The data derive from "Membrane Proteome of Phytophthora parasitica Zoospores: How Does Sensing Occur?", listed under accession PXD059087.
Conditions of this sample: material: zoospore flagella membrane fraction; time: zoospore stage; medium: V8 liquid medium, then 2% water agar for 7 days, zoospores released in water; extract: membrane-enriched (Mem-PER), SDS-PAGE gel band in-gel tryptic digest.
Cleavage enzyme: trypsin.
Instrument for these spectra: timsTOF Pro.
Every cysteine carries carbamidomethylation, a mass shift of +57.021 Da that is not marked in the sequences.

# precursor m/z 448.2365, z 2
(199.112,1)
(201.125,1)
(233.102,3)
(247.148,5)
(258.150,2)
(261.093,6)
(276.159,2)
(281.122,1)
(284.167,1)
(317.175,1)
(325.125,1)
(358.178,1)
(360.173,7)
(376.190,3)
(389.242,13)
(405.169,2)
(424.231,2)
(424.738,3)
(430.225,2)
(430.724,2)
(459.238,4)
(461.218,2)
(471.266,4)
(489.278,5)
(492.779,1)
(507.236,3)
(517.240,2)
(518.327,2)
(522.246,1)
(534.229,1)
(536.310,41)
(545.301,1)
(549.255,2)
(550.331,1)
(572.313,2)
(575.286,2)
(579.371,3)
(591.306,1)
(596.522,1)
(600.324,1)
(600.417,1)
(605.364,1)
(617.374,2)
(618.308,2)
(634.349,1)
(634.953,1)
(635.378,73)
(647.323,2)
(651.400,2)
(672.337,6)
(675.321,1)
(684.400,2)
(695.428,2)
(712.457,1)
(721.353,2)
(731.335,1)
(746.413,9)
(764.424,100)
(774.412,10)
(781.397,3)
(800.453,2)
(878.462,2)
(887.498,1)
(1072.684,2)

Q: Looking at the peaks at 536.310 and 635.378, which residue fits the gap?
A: For a gap of 99.068, the match is valine (V), with residue mass 99.068.

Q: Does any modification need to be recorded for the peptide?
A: No, none.

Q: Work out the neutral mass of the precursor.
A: That works out to 894.458 Da: (m/z − 1.00728) × 2.

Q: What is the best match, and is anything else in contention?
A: MEVFIEK
Probability: 99%
Could also be: none in contention

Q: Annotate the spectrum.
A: {"764.424": "y6", "635.378": "y5", "536.310": "y4", "389.242": "y3", "746.413": "y6-H2O", "261.093": "b2", "247.148": "int. VF", "507.236": "b4", "376.190": "int. EVF", "258.150": "y2-H2O", "276.159": "y2", "617.374": "y5-H2O", "358.178": "int. EVF-H2O", "731.335": "b6-H2O"}

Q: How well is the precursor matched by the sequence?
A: We calculate m/z 448.2333, so the error is +7.1 ppm.